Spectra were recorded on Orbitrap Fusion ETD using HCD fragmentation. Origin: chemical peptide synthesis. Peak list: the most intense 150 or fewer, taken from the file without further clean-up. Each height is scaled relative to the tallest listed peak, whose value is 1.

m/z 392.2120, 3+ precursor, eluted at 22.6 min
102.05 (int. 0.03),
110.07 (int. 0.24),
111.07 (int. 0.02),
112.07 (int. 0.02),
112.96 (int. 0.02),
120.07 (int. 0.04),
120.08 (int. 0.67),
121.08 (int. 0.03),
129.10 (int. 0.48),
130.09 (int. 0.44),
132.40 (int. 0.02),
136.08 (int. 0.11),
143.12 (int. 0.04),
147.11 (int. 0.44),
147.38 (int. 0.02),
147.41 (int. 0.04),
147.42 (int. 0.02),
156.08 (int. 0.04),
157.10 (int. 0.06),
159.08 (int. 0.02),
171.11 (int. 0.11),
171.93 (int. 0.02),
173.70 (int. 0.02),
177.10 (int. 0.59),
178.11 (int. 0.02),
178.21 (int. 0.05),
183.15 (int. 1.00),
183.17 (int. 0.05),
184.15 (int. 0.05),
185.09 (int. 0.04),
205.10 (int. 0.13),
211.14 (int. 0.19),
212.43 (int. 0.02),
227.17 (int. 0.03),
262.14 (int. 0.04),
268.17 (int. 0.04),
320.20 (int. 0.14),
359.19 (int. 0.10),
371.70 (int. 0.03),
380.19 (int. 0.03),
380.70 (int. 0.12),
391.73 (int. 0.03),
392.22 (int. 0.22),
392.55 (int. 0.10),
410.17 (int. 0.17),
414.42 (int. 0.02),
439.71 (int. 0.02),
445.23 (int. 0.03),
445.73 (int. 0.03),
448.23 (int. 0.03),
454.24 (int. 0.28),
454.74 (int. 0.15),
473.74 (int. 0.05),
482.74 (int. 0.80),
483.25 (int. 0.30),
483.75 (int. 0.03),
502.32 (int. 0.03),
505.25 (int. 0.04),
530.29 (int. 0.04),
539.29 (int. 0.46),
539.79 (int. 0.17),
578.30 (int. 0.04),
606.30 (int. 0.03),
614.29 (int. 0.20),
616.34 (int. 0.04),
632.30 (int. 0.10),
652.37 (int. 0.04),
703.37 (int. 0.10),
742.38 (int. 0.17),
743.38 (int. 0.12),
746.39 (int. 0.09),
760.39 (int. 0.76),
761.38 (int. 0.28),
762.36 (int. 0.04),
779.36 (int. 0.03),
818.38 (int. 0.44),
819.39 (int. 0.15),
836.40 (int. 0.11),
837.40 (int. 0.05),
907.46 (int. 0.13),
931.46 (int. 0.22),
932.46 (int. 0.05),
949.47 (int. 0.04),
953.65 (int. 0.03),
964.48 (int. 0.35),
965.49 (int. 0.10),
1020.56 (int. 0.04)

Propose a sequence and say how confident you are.
PLGFGSRTPDK
Probability: 99%
Other contenders: -

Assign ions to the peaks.
120.08: Imm-F, 121.08: Imm-F M+1, 129.10: y1-H2O, 130.09: y1-NH3, 143.12: int LG-CO, 147.11: y1, 171.11: int LG, 177.10: int GF-CO, 178.11: int GF-CO M+1, 183.15: a2, 184.15: a2 M+1, 205.10: int GF, 211.14: b2, 262.14: y2, 268.17: b3, 359.19: y3, 371.70: y7-H2O++, 380.70: y7++, 392.22: prec+++, 392.55: prec+++ M+1, 445.23: y8-H2O++, 445.73: y8-NH3++, 448.23: int FGSR, 454.24: y8++, 454.74: y8++ M+1, 473.74: y9-H2O++, 482.74: y9++, 483.25: y9++ M+1, 483.75: y9++ M+2, 539.29: y10++, 539.79: y10++ M+1, 616.34: y5, 703.37: y6, 742.38: y7-H2O, 743.38: y7-H2O M+1, 760.39: y7, 907.46: y8, 964.48: y9, 965.49: y9 M+1

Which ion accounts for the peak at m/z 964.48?
The ion observed at m/z 964.48 is y9. It represents the last 9 residues (GFGSRTPDK), charge 1+.

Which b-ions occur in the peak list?
b2 and b3.